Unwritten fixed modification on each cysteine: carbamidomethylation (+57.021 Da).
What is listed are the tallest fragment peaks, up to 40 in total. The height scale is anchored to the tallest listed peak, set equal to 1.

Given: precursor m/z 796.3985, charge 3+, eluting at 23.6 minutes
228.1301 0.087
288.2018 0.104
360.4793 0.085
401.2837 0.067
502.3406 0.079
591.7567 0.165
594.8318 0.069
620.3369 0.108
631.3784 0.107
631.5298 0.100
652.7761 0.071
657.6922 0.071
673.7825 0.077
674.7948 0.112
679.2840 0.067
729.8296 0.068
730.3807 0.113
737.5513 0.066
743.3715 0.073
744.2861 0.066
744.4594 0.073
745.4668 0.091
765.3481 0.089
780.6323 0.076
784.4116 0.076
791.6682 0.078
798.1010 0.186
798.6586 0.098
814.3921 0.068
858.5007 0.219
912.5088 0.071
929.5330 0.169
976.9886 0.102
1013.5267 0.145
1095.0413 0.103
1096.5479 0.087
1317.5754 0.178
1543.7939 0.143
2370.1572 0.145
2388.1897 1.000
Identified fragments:
m/z 288.2018: y2
m/z 401.2837: y3
m/z 631.3784: y5
m/z 744.4594: y6
m/z 858.5007: y7
m/z 929.5330: y8
m/z 591.7567: b10^2+
m/z 729.8296: b12^2+
m/z 765.3481: b13^2+
m/z 912.5088: y8-NH3
m/z 594.8318: y10-NH3^2+
Best hit: IIMAHNEDEEYLANLETILR (90%)
PTMs: none; Theoretical neutral mass: 2386.1839 Da; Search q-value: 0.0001; Protein match: Nucleoporin NUP120 (NUP120, P35729); Protein positions: 432-451; Protein's organism: Saccharomyces cerevisiae; Residues the ladder does not order: I1-E10, Y11-L12, E16-T17, L19-R20

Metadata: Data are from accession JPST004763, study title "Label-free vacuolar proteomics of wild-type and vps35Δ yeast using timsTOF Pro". The sample analysed here came from Saccharomyces cerevisiae. Digestion enzyme: trypsin. What were the spectra measured on? timsTOF Pro.